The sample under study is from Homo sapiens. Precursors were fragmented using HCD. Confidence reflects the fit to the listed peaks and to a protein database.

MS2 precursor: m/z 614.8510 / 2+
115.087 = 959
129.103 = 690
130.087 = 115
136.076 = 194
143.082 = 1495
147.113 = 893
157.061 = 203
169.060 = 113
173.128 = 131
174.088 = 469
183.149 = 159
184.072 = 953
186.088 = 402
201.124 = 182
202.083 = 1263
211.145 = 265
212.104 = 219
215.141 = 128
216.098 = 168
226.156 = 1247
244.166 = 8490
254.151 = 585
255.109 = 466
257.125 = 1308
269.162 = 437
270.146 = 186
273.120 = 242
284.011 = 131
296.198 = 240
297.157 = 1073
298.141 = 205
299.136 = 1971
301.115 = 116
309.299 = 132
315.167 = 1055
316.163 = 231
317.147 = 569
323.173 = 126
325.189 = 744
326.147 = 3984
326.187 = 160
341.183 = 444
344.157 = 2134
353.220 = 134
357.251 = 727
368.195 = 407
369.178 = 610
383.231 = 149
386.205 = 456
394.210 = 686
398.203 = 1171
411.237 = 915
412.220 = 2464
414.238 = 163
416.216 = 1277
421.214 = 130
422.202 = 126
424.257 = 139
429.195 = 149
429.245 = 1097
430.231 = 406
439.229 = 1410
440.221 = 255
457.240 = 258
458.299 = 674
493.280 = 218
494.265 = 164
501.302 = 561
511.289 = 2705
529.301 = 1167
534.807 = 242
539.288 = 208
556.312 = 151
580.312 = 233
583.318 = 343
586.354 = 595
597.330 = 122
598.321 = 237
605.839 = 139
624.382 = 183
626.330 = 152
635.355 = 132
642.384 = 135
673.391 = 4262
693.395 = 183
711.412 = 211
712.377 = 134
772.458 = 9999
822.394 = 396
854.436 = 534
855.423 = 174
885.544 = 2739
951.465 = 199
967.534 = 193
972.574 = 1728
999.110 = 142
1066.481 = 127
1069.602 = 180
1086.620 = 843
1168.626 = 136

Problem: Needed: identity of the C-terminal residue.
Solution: Lysine (K).

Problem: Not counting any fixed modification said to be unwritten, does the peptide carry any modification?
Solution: None to report.

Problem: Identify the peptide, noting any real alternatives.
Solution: AANSIVSQTIPK, 99%

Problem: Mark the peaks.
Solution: a2 at 115.087 | y1-18 at 129.103 | y1-17 at 130.087 | b2 at 143.082 | y1 at 147.113 | SI-28 internal at 173.128 | NS-28 internal at 174.088 | IP-28 internal at 183.149 | NS-18 internal at 184.072 | AN internal at 186.088 | SI internal at 201.124 | NS internal at 202.083 | IP internal at 211.145 | TI internal at 215.141 | SQ internal at 216.098 | y2-18 at 226.156 | y2 at 244.166 | ANS-18 internal at 255.109 | b3 at 257.125 | ANS internal at 273.120 | NSI-18 internal at 297.157 | SQT-18 internal at 299.136 | NSI internal at 315.167 | a4 at 316.163 | SQT internal at 317.147 | b4-18 at 326.147 | b4 at 344.157 | y3 at 357.251 | ANSI internal at 386.205 | NSIV internal at 414.238 | VSQT internal at 416.216 | a5 at 429.245 | SQTI internal at 430.231 | b5-18 at 439.229 | b5 at 457.240 | y4 at 458.299 | y10-18^2 at 534.807 | b6-17 at 539.288 | b6 at 556.312 | y5 at 586.354 | p-18^2 at 605.839 | y6 at 673.391 | y7 at 772.458 | b9-18 at 854.436 | b9-17 at 855.423 | y8 at 885.544 | y9 at 972.574 | y10 at 1086.620

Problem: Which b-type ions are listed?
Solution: b2, b3, b4, b5 and b6.

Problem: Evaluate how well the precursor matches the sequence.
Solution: The computed m/z is 614.8484; the error is therefore +4.2 ppm.

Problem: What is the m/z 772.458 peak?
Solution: The identity of the m/z 772.458 peak is y7: the last 7 residues (VSQTIPK), charge 1+.